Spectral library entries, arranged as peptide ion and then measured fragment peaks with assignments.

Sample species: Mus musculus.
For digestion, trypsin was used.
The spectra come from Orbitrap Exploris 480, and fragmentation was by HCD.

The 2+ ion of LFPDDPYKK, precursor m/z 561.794
- 110.071 (137)
- 120.080 (999) imm. F
- 129.066 (169)
- 129.102 (530) y1-H2O
- 130.086 (166) y1-NH3
- 136.075 (149) imm. Y
- 147.076 (346)
- 147.113 (307) y1
- 157.060 (210)
- 175.071 (228)
- 175.119 (125)
- 199.180 (150)
- 213.086 (101) int(PD)
- 217.082 (99)
- 233.164 (877) a2
- 244.165 (100)
- 245.077 (190)
- 261.124 (111) int(PY)
- 261.160 (134) b2
- 272.086 (224)
- 274.120 (102)
- 275.207 (144) y2
- 290.094 (109)
- 307.143 (588)
- 316.113 (220)
- 328.113 (331) int(PDD)
- 389.218 (203) int(PYK)
- 415.181 (142)
- 420.226 (450)
- 431.718 (573) y7^2
- 533.311 (314)
- 535.323 (826) y4
- 588.227 (132) int(PDDPY)
- 632.380 (219)
- 633.372 (106)
- 650.350 (224) y5
- 703.416 (237)
- 716.320 (131) int(PDDPYK)
- 765.378 (252) y6
- 862.429 (809) y7
Match probability: 0.99